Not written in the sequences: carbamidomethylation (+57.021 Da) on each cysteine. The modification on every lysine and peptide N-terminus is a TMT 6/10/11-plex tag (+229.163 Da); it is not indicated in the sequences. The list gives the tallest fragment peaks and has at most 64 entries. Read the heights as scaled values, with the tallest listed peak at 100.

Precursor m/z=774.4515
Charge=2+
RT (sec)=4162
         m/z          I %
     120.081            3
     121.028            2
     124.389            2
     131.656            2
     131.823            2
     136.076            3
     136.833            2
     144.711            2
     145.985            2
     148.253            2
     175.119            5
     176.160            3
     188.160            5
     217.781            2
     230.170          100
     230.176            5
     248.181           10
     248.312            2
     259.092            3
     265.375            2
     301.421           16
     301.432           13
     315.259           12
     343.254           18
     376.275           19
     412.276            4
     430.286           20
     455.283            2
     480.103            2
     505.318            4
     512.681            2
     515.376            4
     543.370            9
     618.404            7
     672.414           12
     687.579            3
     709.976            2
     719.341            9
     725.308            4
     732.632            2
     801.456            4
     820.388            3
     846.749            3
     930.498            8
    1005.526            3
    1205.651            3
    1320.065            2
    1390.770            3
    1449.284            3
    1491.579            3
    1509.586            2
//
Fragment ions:
y1: 376.275
y2: 505.318
y3: 618.404
y6: 1005.526
y8: 1205.651
b1: 343.254
b2: 430.286
b3: 543.370
b4: 672.414
b5: 801.456
b6: 930.498
b2-H2O: 412.276
a1: 315.259
a3: 515.376
cleaved tag: 230.170
Candidate: LSIEEELEK
Estimated probability: 99%
Alternatives: n/a
Modifications: only the fixed ones; Molecular formula: C63[13C]8H120N12[15N]2O23; Theoretical neutral mass: 1546.8860 Da; Error: +1.6 ppm; Intensity explained: 63%; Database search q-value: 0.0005; Residues the ladder does not order: none

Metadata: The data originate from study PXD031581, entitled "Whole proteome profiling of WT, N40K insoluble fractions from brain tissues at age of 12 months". This one is from Mus musculus. Experimental condition: run type: fraction series; material: hippocampus; time: 12 months of age; extract: RIPA-insoluble fraction (8 M urea, 2% SDS); tmt mix: wild type and N40K transgenic; fraction: 33. Proteins were digested with trypsin. The spectra come from Q Exactive HF, and fragmentation was by HCD.